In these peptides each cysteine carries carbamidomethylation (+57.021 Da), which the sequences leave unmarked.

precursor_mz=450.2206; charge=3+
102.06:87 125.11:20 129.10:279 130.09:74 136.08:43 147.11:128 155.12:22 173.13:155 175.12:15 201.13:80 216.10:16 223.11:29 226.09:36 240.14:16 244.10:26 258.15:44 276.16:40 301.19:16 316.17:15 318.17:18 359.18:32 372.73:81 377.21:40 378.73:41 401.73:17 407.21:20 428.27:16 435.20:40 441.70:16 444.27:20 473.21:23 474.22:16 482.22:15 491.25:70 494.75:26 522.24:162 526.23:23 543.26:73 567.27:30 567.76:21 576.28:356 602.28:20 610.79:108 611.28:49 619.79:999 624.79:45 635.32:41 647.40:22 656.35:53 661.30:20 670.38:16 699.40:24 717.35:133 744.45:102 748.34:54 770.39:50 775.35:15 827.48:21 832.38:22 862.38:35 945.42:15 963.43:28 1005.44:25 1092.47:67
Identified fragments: 102.06 [a(1)]; 129.10 [y(1)-H2O]; 130.09 [y(1)-NH3]; 147.11 [y(1)]; 258.15 [y(2)-H2O]; 276.16 [y(2)]; 474.22 [y(4)-NH3]; 491.25 [y(4)]; 602.28 [b(5)]; 945.42 [b(8)]; 1005.44 [y(8)]
Ranked matches:
1. ETIEEQQSQEK	fairly confident, 90%
Modified residues: none
Chemical formula: C54H89N15O25
Monoisotopic mass: 1347.6154 Da
Precursor mass error: +18.2 ppm
Intensity explained: 19%
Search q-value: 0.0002
From protein: Cadmium-translocating P-type ATPase (cadA, A0ABS7V426)
Organism: Leuconostoc gelidum
Neutral mass: 1347.640 Da

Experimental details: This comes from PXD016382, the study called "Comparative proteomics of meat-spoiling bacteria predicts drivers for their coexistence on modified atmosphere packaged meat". Conditions of this sample: material: bacterial cells; medium: meat simulation medium; time: exponential growth phase. Digested with trypsin. Tandem mass spectra were obtained on Q Exactive HF-X by means of HCD fragmentation.